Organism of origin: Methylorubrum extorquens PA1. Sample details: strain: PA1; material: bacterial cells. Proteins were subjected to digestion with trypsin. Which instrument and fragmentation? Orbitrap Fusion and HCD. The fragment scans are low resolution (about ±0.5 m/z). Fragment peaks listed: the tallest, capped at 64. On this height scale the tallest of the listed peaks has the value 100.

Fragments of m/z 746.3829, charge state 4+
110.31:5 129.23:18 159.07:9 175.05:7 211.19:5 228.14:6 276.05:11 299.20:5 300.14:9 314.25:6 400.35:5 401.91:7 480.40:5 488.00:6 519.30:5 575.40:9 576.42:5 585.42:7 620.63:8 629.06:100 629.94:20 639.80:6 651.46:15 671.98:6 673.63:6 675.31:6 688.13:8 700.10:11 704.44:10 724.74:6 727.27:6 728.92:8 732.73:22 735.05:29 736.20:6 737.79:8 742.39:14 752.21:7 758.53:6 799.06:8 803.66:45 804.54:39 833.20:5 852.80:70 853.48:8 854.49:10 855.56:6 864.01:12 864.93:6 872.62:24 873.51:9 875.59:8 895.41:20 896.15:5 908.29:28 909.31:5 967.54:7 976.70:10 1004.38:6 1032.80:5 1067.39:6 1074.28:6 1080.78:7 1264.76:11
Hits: {"DAIKFPDMIHAFKPDPVTNRQEAWR": 0.99}
PTMs: none | Formula: C135H204N38O37S | Explained intensity: 53% | Bond coverage: 12 of 24 | Order taken from the database: D1-I3, P6-D7, M8-I9, P14-D15, P16-T18, N19-W24
Peaks accounted for: 175.05 y1, 480.40 y7 2+, 629.06 y10 2+, 735.05 y12 2+, 799.06 y13 2+, 872.62 y14 2+, 908.29 y15 2+, 976.70 y16 2+, 651.46 y16 3+, 732.73 y18 3+, 803.66 y20 3+, 852.80 y21 3+, 895.41 y22 3+, 300.14 b3, 575.40 b5, 620.63 b11 2+, 967.54 y16-H2O 2+, 159.07 imm(W)